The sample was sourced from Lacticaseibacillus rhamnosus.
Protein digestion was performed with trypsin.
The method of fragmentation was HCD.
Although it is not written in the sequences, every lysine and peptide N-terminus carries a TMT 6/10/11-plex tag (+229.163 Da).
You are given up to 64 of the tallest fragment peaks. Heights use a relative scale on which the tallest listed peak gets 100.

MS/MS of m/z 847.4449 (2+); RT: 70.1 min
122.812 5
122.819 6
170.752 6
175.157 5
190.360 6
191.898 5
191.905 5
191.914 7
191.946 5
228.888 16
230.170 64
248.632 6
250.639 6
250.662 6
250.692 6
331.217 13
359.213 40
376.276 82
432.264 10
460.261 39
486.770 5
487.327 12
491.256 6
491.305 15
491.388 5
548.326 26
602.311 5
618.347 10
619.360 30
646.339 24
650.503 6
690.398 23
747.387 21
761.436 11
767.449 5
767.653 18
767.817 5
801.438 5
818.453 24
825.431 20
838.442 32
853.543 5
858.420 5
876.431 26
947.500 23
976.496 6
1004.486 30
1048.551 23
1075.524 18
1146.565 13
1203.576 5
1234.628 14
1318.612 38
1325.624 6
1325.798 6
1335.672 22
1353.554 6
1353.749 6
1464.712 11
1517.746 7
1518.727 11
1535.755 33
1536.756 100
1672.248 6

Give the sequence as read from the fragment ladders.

In neutral form, the 2+ precursor at m/z 847.4449 has a mass of 1692.875 Da.

y ions: C-terminus first, starting mass water plus a proton (19.018):
y1 376.276: +357.258 = K(+229.16)
y2 491.305: +115.029 = D
y3 548.326: +57.021 = G
y4 619.360: +71.034 = A
y5 690.398: +71.038 = A
y6 818.453: +128.055 = Q
y7 947.500: +129.047 = E
y8 1048.551: +101.051 = T
y9 1234.628: +186.077 = W
y10 1335.672: +101.044 = T
Last y ion to whole peptide (MH+): 358.21 = E with the terminal +229.16

Start at 1.007 (a proton) and follow the b series from the N-terminus:
b1 359.213: +358.206 = E with the terminal +229.16
b2 460.261: +101.048 = T
b3 646.339: +186.078 = W
b4 747.387: +101.048 = T
b5 876.431: +129.044 = E
b6 1004.486: +128.055 = Q
b7 1075.524: +71.038 = A
b8 1146.565: +71.041 = A
b9 1203.576: +57.011 = G
b10 1318.612: +115.036 = D
Gap between the last b ion and the whole peptide (MH+, less water): 357.26 = K(+229.16)

Peptide matched to the spectrum: ETWTEQAAGDK, computed mass 1692.872 Da.

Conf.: 0.99
Labelled peaks: 376.276 y1 +K | 491.305 y2 +D | 548.326 y3 +G | 619.360 y4 +A | 690.398 y5 +A | 818.453 y6 +Q | 947.500 y7 +E | 1048.551 y8 +T | 1234.628 y9 +W | 1335.672 y10 +T | 359.213 b1 +E | 460.261 b2 +T | 646.339 b3 +W | 747.387 b4 +T | 876.431 b5 +E | 1004.486 b6 +Q | 1075.524 b7 +A | 1146.565 b8 +A | 1203.576 b9 +G | 1318.612 b10 +D | 801.438 y6-NH3 | 858.420 b5-H2O | 331.217 a1 | 432.264 a2 | 618.347 a3 | 976.496 a6 | 838.442 parent-H2O^2 | 230.170 tag ion